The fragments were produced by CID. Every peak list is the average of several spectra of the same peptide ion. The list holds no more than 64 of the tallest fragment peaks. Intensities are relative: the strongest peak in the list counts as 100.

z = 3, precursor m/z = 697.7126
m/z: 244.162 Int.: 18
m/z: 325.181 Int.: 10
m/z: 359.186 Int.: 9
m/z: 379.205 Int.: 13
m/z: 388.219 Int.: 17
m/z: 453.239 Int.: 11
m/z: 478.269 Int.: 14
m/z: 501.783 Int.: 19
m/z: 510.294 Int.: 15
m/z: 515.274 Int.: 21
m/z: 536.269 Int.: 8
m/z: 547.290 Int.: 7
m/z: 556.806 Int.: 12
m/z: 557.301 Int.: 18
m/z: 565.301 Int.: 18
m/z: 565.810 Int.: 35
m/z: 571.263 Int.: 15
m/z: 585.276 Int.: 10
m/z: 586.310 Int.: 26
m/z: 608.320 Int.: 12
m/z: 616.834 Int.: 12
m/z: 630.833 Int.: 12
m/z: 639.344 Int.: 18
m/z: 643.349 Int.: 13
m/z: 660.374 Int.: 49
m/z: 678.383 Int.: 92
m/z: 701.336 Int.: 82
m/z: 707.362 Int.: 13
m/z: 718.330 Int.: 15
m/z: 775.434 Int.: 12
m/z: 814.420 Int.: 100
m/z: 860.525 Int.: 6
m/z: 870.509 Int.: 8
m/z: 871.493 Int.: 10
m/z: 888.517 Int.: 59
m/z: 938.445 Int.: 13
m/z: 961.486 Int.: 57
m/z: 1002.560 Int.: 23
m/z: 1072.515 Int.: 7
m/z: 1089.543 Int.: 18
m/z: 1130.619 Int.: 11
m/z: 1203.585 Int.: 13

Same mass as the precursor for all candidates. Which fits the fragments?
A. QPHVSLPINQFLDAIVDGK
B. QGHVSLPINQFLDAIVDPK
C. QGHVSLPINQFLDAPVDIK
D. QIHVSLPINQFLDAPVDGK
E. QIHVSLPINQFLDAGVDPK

E (QIHVSLPINQFLDAGVDPK).

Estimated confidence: 0.98
Assigned peaks: 244.162 is y2; 325.181 is int. PIN; 359.186 is y3; 379.205 is b3; 388.219 is b7^2; 453.239 is int. PINQ; 478.269 is b4; 501.783 is b9^2; 515.274 is y5; 536.269 is y10-H2O^2; 547.290 is b5-H2O; 556.806 is b10-H2O^2; 557.301 is b10-NH3^2; 565.301 is b5; 565.810 is b10^2; 586.310 is y6; 630.833 is b11-NH3^2; 639.344 is b11^2; 660.374 is b6-H2O; 678.383 is b6; 701.336 is y7; 707.362 is y13^2; 775.434 is b7; 814.420 is y8; 860.525 is a8; 870.509 is b8-H2O; 871.493 is b8-NH3; 888.517 is b8; 961.486 is y9; 1002.560 is b9; 1072.515 is y10-NH3; 1089.543 is y10; 1130.619 is b10; 1203.585 is y11